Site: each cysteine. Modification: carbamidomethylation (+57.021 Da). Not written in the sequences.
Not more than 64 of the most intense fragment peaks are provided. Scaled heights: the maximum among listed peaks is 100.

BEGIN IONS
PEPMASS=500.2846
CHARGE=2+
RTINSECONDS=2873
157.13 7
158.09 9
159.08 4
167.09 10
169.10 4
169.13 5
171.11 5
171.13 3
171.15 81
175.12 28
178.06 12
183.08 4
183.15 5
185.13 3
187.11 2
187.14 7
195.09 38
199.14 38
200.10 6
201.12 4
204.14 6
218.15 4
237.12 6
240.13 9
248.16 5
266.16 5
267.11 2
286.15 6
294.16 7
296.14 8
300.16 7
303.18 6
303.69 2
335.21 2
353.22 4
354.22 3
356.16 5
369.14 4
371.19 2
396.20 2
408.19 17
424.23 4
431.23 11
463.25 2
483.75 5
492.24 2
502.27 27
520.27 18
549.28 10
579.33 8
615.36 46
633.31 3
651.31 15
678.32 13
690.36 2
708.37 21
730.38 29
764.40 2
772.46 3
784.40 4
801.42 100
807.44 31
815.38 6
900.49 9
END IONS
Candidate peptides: {"VVADLAQQR": "99%"}
Mods: none
Error: +3.8 ppm
Intensity explained: 59%
From protein: FAD dependent oxidoreductase domain-containing protein (SPO0543, Q5LW01)
Ions assigned:
ion	m/z
y1 +R	175.12
y2 +Q	303.18
y3 +Q	431.23
y4 +A	502.27
y5 +L	615.36
y6 +D	730.38
y7 +A	801.42
y8 +V	900.49
b2 +VV	199.14
y1-NH3	158.09
y7-NH3	784.40
b8-H2O	807.44
a2	171.15
internal LA-CO	157.13
internal VA	171.11
internal LA	185.13
internal AQ	200.10
internal ADL	300.16
internal ADLA	371.19
Further peaks fit a co-eluting peptide: TGHKPITLMGGGTTK (3+, m/z 500.27): b2 159.08, y2 248.16, b3 296.14, b4 424.23, y5 463.25, y6 520.27, y7 651.31, y8 764.40

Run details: Organisms in this study: Alteromonas macleodii and Ruegeria pomeroyi DSS-3. The proteins underwent trypsin digestion. MS/MS acquired on Orbitrap Fusion.